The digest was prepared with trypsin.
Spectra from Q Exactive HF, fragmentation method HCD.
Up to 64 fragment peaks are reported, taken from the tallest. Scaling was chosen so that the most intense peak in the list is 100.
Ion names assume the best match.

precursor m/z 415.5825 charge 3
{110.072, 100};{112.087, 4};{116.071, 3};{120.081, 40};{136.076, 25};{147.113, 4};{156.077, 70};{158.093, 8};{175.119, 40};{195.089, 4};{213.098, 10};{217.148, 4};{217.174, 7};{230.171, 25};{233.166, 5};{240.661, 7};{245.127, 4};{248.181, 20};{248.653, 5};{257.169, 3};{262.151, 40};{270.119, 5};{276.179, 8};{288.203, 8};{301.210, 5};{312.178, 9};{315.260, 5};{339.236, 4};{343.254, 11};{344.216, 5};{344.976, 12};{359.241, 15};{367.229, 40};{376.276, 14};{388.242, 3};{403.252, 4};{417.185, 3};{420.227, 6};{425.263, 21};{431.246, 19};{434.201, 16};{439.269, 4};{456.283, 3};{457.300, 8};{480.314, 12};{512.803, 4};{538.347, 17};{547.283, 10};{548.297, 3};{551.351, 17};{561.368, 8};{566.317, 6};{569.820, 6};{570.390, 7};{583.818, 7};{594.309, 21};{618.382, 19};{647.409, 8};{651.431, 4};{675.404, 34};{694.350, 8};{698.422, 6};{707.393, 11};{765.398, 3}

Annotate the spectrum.
110.07: imm(H), 175.12: y1+, 230.17: cleaved tag, 136.08: imm(Y), 594.31: b3+, 425.26: y3+, 431.25: b2+, 538.35: y4+, 707.39: b4+, 312.18: y2+, 158.09: y1-NH3+, 566.32: a3+, 344.22: b1+, 651.43: y5+, 112.09: imm(R-NH3), 403.25: a2+

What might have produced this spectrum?
(+229.16)-NSYLILHR
Estimated confidence: 99%
Looks chimeric with: (+229.16)-HIAFIGDSR, charge 3, m/z 415.57; its peaks: 262.15: y2+, 434.20: y4+, 480.31: b2+, 547.28: y5+, 551.35: b3+, 694.35: y6+, 698.42: b4+